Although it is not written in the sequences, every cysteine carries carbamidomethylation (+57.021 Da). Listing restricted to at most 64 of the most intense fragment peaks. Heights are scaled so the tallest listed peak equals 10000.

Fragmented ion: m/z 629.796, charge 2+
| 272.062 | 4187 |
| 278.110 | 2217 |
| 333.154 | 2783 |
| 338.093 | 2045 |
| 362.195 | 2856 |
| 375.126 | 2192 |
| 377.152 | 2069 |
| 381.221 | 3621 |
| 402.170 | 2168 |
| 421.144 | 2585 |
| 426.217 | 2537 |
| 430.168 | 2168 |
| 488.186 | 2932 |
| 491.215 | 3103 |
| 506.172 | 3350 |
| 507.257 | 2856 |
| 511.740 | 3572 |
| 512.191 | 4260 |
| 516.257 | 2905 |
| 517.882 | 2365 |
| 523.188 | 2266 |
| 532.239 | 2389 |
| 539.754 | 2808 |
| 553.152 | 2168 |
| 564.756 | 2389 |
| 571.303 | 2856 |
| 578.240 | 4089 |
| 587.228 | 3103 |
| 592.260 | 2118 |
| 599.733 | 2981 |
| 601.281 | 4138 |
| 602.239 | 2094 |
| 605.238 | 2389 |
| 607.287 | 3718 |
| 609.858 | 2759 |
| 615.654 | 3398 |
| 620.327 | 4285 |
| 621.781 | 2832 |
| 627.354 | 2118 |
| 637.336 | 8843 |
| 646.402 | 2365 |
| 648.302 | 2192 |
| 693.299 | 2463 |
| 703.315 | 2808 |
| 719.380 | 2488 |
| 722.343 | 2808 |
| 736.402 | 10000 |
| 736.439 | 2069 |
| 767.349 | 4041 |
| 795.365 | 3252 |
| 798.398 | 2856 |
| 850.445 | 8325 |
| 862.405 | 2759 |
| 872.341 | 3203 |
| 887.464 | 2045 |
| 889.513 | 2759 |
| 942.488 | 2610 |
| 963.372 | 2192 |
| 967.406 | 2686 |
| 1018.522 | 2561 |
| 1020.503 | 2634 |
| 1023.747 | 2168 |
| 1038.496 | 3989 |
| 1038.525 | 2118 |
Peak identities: [(381.22, "y3+ +HPK"), (637.34, "y5+ +QQ"), (736.40, "y6+ +V"), (850.45, "y7+ +N"), (1038.50, "y9+ +GM"), (601.28, "y10++ +Y"), (278.11, "b3+ +GYG"), (523.19, "b5+ +MN"), (719.38, "y6-NH3+"), (605.24, "b6-NH3+")]
Call: GYGMNVQQHPK, 99%
PTMs: none
Calculated monoisotopic mass: 1257.5924 Da
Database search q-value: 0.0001
Measured neutral mass: 1257.577 Da
Termini: one end was not made by the enzyme

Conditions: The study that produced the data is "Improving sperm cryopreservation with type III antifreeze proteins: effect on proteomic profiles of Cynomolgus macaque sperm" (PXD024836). Proteins were subjected to digestion with trypsin. Measurements were performed with timsTOF Pro as the instrument.